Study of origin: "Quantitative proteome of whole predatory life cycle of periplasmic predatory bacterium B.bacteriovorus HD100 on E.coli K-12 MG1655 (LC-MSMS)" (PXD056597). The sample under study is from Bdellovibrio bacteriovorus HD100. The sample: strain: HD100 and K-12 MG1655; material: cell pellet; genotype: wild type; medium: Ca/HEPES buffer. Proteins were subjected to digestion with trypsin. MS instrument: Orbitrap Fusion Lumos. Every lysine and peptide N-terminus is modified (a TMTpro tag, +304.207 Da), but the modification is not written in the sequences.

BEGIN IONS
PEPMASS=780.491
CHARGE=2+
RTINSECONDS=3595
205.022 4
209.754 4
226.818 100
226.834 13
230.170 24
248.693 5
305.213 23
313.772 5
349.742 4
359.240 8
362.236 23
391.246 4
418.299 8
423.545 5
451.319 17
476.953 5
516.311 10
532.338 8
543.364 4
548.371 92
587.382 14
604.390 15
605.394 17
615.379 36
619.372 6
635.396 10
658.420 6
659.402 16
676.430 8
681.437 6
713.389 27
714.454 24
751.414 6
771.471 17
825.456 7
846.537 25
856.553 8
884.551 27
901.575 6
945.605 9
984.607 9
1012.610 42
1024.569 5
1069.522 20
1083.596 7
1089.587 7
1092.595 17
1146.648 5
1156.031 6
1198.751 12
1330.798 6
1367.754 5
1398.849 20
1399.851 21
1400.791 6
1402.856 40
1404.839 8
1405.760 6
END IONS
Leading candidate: GPGVVGLQPK (prob. 0.99)
Calculated monoisotopic mass: 1558.9692 Da
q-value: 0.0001
Source protein: Protein ApaG (apaG, Q6MK56)
Taxon: Bdellovibrio bacteriovorus
Observed mass: 1558.967 Da
Order taken from the database: P2-G3
Peak annotations:
cleaved tag	305.213
b1	362.236
y1	451.319
b3	516.311
y2	548.371
a4	587.382
b4	615.379
y3-H2O	658.420
y3-NH3	659.402
y3	676.430
b5	714.454
b6	771.471
y5	846.537
a7	856.553
b7	884.551
y6	945.605
b8	1012.610
y9	1198.751